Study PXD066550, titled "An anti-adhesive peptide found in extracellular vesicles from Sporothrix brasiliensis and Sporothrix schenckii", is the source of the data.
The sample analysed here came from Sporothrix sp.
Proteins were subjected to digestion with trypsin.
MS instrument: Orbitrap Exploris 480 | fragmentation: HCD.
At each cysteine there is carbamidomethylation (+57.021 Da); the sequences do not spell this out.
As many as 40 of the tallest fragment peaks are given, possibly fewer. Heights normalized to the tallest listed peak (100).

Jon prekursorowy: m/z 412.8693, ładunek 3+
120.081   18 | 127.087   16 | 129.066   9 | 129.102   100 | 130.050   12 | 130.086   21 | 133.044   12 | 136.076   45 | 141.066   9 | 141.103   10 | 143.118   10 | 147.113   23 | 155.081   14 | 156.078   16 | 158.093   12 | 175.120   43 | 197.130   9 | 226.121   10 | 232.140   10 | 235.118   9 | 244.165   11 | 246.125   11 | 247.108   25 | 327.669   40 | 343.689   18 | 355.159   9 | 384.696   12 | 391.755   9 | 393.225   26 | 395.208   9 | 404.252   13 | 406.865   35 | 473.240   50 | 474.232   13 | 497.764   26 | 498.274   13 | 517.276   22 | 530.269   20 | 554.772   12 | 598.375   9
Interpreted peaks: 175.12 is y1 +R, 232.14 is y2 +G, 530.27 is y5 +PNS, 343.69 is y6++ +R, 393.23 is y7++ +V, 473.24 is y8++ +C, 554.77 is y9++ +Y, 158.09 is y1-NH3, 406.87 is precursor-H2O+++, 133.04 is imm(C(cam)), 136.08 is imm(Y)
Interpretation: QYCVRPNSGR (prob. 99%)
Modified residues: only the fixed ones
Elemental formula: C50H81N19O16S
Mass error: +2.5 ppm
Intensity explained: 36%
Bond coverage: 7 of 9
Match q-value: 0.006
From protein: Phosphatidylinositol-binding protein scs2 (SCS2, A0ABP0DUM1)
Observed mass: 1235.586 Da
Stretches of unproven order: P6-S8